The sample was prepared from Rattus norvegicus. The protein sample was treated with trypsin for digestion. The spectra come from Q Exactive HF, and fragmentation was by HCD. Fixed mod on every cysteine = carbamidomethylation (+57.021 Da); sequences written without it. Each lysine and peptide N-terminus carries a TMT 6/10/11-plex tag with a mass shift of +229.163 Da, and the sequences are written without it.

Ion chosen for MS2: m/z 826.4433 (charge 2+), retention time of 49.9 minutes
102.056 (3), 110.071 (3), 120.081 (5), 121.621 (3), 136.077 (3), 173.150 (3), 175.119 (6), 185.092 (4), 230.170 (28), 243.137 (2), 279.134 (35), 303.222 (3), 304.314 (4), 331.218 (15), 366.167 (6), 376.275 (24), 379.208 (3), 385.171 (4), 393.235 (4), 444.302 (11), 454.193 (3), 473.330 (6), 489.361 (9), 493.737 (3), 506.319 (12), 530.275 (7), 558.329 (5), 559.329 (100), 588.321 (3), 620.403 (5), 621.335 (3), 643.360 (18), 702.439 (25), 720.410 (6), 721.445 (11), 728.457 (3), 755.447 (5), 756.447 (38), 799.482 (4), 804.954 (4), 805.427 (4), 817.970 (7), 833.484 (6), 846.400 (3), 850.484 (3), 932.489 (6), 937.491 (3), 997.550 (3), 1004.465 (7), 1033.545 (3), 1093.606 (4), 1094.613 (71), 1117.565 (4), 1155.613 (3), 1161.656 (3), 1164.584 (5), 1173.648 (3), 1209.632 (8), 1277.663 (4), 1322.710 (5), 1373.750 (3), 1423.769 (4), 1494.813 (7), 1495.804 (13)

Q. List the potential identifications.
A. YIPVPSAESLSPY (prob. 0.99)

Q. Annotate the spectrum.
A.
- y2, 279.134
- y3, 366.167
- b1, 393.235
- b2, 506.319
- b4, 702.439
- b5, 799.482
- b9, 1173.648
- b11, 1373.750
- b9-H2O, 1155.613
- immonium E, 102.056
- immonium Y, 136.077
- intact tag, 230.170

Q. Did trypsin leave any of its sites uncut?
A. Missed sites: 0.

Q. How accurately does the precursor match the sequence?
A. Against the calculated m/z of 826.4427, the error is +0.8 ppm.